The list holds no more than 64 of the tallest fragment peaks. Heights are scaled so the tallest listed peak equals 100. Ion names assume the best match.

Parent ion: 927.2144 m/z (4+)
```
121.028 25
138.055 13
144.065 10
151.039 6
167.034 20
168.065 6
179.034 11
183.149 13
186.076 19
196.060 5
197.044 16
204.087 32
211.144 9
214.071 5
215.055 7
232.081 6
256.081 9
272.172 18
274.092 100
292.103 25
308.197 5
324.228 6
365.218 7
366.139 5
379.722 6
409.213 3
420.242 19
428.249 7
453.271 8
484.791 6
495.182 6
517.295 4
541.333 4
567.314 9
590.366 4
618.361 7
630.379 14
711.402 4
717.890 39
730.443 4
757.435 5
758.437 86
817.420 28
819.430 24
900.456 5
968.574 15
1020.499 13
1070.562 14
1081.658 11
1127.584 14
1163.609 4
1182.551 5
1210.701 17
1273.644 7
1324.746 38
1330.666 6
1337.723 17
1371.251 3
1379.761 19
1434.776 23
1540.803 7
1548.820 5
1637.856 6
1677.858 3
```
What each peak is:
- y2 +PR, 272.17
- y7, 817.42
- y7++, 409.21
- y10 +PGV, 1070.56
- y11 +G, 1127.58
- y13 +PL, 1337.72
- y14 +P, 1434.78
- y14++, 717.89
- y15 +N, 1548.82
- y16 +E, 1677.86
- b1 +[+304.2071]-D, 420.24
- b2 +P, 517.30
- b3 +L, 630.38
- b4 +Q, 758.44
- b6 +PL, 968.57
- b7 +L, 1081.66
- b8 +E, 1210.70
- b9 +N, 1324.75
- a4, 730.44
- HexNAc fragment, 138.06
- HexNAc fragment, 144.07
- HexNAc-2H2O, 168.07
- HexNAc-H2O, 186.08
- HexNAc, 204.09
- NeuAc-H2O, 274.09
- NeuAc, 292.10
- HexHexNAc, 366.14
- Y0++, 1379.76
- int(PL-CO), 183.15
- int(PL), 211.14
- int(PPL), 308.20
- int(PLL), 324.23
- int(PPLG), 365.22
- int(PLLE), 453.27
- int(PLLEN), 567.31
Call: [+304.2071]-DPLQPLLENPPLGPGVPT[+947.3230]AFEPR, 90%
Chemical formula: C157[13C]7H258N32[15N]2O62
Precursor mass error: +0.8 ppm
Intensity explained: 74%
Bond coverage: 13 of 22
Observed mass: 3704.828 Da

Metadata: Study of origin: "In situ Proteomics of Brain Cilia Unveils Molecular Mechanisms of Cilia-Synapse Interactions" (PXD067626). This sample is of Mus musculus origin. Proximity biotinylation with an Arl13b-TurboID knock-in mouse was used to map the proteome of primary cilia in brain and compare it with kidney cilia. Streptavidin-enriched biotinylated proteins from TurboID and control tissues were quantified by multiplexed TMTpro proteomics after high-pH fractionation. Conditions of this sample: extract: streptavidin-enriched biotinylated proteins. Digestion: trypsin. Fragmentation was done with HCD.